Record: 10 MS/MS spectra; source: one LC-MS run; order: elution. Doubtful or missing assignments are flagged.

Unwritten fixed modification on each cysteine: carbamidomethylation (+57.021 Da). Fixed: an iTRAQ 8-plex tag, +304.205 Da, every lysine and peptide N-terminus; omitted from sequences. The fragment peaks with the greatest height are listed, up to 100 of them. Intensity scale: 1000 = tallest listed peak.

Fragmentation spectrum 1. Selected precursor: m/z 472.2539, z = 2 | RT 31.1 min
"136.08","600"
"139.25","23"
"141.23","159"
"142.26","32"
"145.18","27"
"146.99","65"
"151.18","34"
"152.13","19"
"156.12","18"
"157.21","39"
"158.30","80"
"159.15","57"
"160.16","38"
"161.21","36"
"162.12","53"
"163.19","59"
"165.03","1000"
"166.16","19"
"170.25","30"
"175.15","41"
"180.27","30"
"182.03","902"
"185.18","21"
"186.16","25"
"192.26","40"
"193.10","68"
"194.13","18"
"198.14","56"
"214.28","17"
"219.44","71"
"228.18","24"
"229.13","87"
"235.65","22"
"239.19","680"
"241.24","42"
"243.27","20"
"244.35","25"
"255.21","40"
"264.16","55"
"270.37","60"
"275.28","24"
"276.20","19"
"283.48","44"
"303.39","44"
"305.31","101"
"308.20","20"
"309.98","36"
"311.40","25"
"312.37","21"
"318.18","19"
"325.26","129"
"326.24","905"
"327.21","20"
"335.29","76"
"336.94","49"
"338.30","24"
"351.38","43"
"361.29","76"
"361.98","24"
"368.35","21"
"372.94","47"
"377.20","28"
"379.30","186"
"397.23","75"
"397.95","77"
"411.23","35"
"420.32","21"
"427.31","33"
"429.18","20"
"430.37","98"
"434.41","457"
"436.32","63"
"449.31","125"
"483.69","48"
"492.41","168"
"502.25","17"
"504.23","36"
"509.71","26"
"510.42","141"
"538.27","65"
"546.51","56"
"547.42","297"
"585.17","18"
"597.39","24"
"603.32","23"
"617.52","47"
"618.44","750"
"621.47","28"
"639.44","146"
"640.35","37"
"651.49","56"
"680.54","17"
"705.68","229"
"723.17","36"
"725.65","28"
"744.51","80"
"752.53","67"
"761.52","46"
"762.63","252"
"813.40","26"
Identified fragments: none
Sequence: no confident match

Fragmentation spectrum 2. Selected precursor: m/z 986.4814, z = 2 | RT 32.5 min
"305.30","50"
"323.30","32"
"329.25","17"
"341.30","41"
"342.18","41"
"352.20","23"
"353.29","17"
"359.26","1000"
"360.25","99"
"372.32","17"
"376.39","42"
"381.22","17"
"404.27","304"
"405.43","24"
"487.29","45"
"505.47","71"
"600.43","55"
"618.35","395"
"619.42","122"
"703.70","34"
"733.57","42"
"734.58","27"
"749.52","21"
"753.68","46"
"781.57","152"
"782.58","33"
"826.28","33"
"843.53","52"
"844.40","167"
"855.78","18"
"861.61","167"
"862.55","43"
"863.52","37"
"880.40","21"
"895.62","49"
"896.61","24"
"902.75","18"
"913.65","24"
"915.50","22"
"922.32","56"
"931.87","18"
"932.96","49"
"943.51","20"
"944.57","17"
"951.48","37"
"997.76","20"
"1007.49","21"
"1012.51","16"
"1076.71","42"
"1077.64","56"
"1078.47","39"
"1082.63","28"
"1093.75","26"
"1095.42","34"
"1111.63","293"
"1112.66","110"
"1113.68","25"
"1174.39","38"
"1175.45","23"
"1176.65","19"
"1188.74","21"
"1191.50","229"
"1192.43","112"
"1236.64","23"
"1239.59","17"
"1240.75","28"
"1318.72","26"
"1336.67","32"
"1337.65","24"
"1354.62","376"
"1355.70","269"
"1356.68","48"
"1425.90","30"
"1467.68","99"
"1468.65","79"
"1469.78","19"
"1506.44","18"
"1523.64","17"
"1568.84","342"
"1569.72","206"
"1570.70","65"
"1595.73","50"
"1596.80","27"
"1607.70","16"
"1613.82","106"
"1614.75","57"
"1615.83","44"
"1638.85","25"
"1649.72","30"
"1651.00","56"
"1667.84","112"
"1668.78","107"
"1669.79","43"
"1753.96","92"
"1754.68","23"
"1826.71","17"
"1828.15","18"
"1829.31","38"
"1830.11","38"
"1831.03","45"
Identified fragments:
359.26 y3
618.35 y6
861.61 y8
1077.64 y10
1191.50 y11
1354.62 y12
1467.68 y13
1568.84 y14
404.27 b1
505.47 b2
781.57 b4
895.62 b5
1111.63 b7
1613.82 b12
341.30 y3-H2O
342.18 y3-NH3
844.40 y8-NH3
487.29 b2-H2O
1093.75 b7-H2O
1595.73 b12-H2O
376.39 a1
753.68 a4
360.25 y3 isotope
405.43 b1 isotope
619.42 y6 isotope
782.58 b4 isotope
862.55 y8 isotope
896.61 b5 isotope
1078.47 y10 isotope
1112.66 b7 isotope
1192.43 y11 isotope
1355.70 y12 isotope
1468.65 y13 isotope
1569.72 y14 isotope
1614.75 b12 isotope
Sequence: VTLYNTDQDGSDSPR, probability 0.99
PTMs: only the fixed ones | Elemental formula: C75[13C]7H130N23[15N]O32 | Monoisotopic mass: 1970.9488 Da | Bonds covered: 8 of 14 | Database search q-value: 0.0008

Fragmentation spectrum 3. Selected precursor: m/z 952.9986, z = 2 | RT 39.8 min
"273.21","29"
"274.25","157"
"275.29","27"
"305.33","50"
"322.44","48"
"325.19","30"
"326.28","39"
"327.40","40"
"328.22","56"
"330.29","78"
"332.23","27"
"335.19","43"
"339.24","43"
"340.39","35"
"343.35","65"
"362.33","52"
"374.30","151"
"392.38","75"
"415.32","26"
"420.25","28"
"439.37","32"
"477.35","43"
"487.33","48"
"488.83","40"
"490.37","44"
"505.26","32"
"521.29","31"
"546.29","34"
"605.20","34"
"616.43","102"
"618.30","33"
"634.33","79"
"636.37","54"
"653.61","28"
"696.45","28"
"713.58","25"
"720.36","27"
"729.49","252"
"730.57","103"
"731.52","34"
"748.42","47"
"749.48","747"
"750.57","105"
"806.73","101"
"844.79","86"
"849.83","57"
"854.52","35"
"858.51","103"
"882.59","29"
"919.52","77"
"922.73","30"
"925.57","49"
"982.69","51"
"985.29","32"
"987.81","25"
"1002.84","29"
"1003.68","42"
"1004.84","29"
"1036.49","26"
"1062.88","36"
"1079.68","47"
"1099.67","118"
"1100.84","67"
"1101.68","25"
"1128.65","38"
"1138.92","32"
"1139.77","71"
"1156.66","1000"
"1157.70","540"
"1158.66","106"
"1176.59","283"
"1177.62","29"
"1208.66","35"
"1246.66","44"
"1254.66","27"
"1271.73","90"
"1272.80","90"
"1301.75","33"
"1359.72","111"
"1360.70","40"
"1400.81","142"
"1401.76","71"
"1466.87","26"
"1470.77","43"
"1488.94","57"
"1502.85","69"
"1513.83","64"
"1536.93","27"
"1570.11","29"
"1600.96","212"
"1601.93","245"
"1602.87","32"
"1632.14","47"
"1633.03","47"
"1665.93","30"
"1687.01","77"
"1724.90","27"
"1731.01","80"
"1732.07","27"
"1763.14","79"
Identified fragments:
274.25 y2
729.49 y6
1099.67 y10
1156.66 y11
1271.73 y12
636.37 y12++
1400.81 y13
1513.83 y14
392.38 b1
749.48 b4
1176.59 b9
1502.85 b12
1731.01 b14
1254.66 y12-NH3
487.33 b2-H2O
477.35 a2
616.43 y5 or b3-H2O
730.57 y6 isotope
750.57 b4 isotope
1100.84 y10 isotope
1157.70 y11 isotope
1177.62 b9 isotope
1272.80 y12 isotope
1401.76 y13 isotope
1732.07 b14 isotope
Sequence: SIEDGPSADIVNEVR, probability 0.99
PTMs: only the fixed ones | Elemental formula: C73[13C]7H133N22[15N]O30 | Monoisotopic mass: 1903.9794 Da | Bonds covered: 9 of 14 | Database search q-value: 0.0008

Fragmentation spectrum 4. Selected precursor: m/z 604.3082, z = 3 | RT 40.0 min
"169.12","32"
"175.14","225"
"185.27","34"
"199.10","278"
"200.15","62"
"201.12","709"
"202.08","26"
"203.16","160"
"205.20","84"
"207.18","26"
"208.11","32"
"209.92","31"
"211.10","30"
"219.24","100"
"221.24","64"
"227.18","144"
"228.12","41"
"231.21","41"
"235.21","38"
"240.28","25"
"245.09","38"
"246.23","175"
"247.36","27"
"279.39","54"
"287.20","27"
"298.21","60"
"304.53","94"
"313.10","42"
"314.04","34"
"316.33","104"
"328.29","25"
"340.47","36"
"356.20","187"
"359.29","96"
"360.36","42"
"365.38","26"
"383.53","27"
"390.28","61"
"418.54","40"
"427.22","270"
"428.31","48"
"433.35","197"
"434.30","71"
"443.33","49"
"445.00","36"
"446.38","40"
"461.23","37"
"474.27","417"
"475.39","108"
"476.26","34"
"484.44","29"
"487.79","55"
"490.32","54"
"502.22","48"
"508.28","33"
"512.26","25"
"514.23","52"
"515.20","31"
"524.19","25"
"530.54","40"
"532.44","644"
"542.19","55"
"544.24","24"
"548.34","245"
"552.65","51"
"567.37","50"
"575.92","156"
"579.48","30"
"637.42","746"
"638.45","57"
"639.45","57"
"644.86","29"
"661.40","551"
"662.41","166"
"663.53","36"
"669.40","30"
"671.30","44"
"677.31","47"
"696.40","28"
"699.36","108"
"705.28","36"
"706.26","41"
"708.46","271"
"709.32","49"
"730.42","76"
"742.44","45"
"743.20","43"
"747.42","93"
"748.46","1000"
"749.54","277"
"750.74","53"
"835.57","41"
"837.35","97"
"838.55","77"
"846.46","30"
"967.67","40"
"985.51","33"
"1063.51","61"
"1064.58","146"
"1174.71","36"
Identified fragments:
175.14 y1
246.23 y2
359.29 y3
474.27 y4
637.42 y5
708.46 y6
837.35 y7
1063.51 y9
532.44 y9++
575.92 y10++
433.35 b1
548.34 b2
661.40 b3
748.46 b4
1174.71 b8
669.40 b9++
730.42 b4-H2O
434.30 b1 isotope
475.39 y4 isotope
638.45 y5 isotope
662.41 b3 isotope
709.32 y6 isotope
749.54 b4 isotope
Sequence: QDLSPEEAYDLAR, probability 0.99
PTMs: only the fixed ones | Elemental formula: C71[13C]7H123N20[15N]O28 | Monoisotopic mass: 1809.9052 Da | Bonds covered: 11 of 12 | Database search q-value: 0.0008

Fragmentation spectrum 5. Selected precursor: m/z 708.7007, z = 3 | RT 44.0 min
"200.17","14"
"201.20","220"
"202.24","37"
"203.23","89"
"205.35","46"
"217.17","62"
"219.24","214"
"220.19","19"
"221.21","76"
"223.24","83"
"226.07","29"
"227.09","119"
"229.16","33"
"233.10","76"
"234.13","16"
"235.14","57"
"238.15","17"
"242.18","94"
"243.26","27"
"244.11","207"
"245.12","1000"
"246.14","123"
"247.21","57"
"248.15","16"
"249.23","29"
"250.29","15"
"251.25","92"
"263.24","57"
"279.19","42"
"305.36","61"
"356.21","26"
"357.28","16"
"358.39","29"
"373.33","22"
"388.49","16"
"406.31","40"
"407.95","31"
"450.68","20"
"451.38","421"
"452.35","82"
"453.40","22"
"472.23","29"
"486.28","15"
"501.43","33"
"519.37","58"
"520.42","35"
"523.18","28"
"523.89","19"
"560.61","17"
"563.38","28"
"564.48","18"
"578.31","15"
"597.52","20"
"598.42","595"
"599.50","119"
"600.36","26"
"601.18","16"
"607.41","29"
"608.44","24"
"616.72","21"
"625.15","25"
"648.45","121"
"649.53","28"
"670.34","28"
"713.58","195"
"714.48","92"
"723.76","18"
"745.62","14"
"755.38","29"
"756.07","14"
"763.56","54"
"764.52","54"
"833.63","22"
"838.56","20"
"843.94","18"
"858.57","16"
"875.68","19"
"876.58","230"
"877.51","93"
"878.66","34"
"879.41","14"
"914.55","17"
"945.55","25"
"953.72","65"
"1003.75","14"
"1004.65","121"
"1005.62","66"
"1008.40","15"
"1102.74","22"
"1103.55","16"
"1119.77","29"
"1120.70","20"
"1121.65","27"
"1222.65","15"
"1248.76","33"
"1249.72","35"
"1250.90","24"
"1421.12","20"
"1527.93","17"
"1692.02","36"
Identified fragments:
451.38 y1
598.42 y2
713.58 y3
406.31 b1
519.37 b2
648.45 b3
763.56 b4
1004.65 b6
1119.77 b7
501.43 b2-H2O
876.58 y4 or b5
452.35 y1 isotope
599.50 y2 isotope
649.53 b3 isotope
714.48 y3 isotope
Sequence: TLEDLQDEYDFK, probability 0.99
PTMs: only the fixed ones | Elemental formula: C81[13C]14H146N20[15N]2O32 | Monoisotopic mass: 2123.0884 Da | Bonds covered: 9 of 11 | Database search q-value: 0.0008

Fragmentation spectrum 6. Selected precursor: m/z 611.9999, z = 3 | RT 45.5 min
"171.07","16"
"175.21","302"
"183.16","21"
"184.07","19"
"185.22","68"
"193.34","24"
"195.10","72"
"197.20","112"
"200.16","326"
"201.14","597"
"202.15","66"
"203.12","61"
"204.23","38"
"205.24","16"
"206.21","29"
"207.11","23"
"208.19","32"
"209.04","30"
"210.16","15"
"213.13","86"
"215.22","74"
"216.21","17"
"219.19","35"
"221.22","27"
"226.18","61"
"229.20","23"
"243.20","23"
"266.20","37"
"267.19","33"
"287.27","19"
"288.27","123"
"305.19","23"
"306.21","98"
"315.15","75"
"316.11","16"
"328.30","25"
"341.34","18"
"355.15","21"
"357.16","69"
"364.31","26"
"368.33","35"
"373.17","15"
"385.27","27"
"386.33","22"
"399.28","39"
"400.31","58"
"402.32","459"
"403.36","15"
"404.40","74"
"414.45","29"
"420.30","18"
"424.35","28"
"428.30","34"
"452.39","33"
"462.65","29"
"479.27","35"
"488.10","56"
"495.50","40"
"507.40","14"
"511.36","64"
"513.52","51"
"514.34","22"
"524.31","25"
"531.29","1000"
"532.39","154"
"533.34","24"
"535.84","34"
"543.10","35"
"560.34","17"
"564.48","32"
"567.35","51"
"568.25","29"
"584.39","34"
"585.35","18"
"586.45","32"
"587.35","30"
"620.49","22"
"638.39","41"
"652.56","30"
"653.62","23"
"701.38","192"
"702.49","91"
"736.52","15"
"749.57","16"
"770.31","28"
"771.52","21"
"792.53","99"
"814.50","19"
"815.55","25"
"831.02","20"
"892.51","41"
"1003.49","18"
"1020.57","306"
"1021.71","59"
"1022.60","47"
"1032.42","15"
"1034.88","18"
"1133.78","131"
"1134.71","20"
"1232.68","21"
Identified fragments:
175.21 y1
288.27 y2
402.32 y3
531.29 y4
701.38 y6
814.50 y7
404.40 b1
620.49 b3
792.53 b5
1020.57 b7
1133.78 b8
567.35 b8++
1232.68 b9
385.27 y3-NH3
584.39 y5-H2O
403.36 y3 isotope
532.39 y4 isotope
702.49 y6 isotope
1021.71 b7 isotope
1134.71 b8 isotope
Sequence: VTDDGVELVAENLR, probability 0.99
PTMs: only the fixed ones | Elemental formula: C71[13C]7H132N21[15N]O28 | Monoisotopic mass: 1832.9787 Da | Bonds covered: 10 of 13 | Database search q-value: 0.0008

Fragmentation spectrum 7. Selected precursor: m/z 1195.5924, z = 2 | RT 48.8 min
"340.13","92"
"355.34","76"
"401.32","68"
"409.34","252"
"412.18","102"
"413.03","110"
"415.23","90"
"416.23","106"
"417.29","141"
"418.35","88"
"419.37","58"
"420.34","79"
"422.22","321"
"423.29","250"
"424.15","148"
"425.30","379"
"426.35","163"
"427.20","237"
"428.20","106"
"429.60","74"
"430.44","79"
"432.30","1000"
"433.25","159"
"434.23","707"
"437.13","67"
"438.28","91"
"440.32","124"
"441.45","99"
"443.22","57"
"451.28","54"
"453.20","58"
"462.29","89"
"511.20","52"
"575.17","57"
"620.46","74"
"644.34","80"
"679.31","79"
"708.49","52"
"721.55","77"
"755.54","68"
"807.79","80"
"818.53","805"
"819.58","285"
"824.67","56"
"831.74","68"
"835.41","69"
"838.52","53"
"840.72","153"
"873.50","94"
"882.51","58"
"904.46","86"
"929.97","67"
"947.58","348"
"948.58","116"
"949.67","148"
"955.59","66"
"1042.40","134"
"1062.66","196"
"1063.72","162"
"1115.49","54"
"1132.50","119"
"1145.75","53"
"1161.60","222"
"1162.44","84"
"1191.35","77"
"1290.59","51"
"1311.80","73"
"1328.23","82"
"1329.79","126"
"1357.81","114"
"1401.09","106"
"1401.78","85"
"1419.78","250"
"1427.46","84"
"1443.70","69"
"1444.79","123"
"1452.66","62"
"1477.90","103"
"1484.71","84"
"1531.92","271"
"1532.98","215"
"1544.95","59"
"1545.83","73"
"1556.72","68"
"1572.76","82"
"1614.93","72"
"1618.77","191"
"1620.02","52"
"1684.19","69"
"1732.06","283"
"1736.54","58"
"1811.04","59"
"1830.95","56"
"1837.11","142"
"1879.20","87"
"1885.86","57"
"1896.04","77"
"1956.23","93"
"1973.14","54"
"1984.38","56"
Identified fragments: none
Sequence: no peptide assigned

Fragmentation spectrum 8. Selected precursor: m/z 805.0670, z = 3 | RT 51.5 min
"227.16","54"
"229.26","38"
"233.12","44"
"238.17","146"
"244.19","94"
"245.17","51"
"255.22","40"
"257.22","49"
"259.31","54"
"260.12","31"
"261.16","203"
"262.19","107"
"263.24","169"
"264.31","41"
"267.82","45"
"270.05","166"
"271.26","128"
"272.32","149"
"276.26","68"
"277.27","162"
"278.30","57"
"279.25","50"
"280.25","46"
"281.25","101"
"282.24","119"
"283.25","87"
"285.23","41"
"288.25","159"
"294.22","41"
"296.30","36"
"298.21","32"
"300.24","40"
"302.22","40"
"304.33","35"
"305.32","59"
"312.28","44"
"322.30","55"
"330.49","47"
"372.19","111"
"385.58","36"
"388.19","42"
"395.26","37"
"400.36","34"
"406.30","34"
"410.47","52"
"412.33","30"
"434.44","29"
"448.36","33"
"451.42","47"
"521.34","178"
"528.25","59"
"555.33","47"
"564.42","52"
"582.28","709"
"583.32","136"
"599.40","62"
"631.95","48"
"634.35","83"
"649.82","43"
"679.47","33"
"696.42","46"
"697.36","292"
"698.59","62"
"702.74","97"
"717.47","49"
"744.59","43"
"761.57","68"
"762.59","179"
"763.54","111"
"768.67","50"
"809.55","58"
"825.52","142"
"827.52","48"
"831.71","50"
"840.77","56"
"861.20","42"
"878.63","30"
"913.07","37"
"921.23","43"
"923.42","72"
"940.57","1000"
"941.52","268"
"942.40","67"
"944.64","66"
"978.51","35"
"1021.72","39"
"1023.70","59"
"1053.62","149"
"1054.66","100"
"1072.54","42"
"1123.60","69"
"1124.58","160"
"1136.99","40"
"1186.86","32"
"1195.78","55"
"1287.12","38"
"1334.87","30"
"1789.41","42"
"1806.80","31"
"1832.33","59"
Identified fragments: none
Sequence: none found

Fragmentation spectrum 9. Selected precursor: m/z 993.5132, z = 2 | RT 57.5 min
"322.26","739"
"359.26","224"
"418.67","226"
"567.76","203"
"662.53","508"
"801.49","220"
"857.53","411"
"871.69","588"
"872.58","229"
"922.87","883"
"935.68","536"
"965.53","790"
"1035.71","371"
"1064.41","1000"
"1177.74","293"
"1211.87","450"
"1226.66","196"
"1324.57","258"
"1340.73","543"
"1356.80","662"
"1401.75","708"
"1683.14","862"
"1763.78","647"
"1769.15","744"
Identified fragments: none
Sequence: no reliable match

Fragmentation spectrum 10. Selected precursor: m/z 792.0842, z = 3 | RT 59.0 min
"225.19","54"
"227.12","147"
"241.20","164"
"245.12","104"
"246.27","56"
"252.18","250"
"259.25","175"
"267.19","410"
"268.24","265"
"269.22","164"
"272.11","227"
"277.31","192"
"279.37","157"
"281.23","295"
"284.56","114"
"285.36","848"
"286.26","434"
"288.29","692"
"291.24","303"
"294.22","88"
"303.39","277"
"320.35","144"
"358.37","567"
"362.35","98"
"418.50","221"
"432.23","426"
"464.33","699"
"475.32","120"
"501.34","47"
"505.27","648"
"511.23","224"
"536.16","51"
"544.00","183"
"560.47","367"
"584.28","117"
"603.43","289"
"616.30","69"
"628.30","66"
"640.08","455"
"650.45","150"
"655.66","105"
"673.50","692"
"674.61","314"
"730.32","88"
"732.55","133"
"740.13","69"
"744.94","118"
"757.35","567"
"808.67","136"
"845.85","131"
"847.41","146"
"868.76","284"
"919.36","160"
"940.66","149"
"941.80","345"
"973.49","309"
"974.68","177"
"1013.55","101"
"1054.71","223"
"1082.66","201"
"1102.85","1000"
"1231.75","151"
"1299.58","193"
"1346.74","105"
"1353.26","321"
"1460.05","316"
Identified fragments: none
Sequence: not identified

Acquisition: The sample was obtained from Rattus rattus. Sample conditions: material: INS-1E insulinoma cells; strain: INS-1E. Digested with trypsin. Peptides were fragmented with CID and the spectra were recorded on LTQ Orbitrap Velos. Fragments were measured at unit resolution, so match them within 0.5 m/z.